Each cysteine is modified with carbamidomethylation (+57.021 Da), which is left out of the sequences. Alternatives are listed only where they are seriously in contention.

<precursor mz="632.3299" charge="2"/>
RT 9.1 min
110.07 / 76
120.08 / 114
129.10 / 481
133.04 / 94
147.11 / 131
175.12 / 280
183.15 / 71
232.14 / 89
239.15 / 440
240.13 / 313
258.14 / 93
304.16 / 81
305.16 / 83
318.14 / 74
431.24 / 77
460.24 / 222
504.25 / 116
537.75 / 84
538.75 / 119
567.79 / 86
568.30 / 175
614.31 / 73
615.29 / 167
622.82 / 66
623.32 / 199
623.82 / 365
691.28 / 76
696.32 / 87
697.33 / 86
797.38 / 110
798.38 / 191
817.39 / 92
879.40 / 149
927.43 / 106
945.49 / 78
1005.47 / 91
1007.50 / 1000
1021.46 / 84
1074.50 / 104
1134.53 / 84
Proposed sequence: QKPITPETAEK plus a sodium ion in place of a proton (+21.982 Da), site not determined
P(correct): 90%
From protein: Cell division control protein 42 homolog (CDC42, Q2KJ93)
Residues: 134-144
Organism: Bos taurus
Precursor neutral mass: 1262.645 Da
Peak labels:
| m/z | ion |
|---|---|
| 129.10 | y1-H2O |
| 147.11 | y1 |
| 239.15 | b2-H2O |
| 240.13 | b2-NH3 |
| 258.14 | y2-H2O |
| 504.25 | y9++ |
| 568.30 | y10++ |
| 623.32 | precursor-H2O++ |
| 623.82 | precursor-NH3++ |
| 696.32 | y6 |
| 797.38 | y7 |
| 1007.50 | y9 |

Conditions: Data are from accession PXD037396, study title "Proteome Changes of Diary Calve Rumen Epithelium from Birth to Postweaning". The sample originates from Bos taurus. Experimental condition: strain: Holstein; material: rumen epithelium. Protease used: trypsin. Instrument: Q Exactive HF, HCD.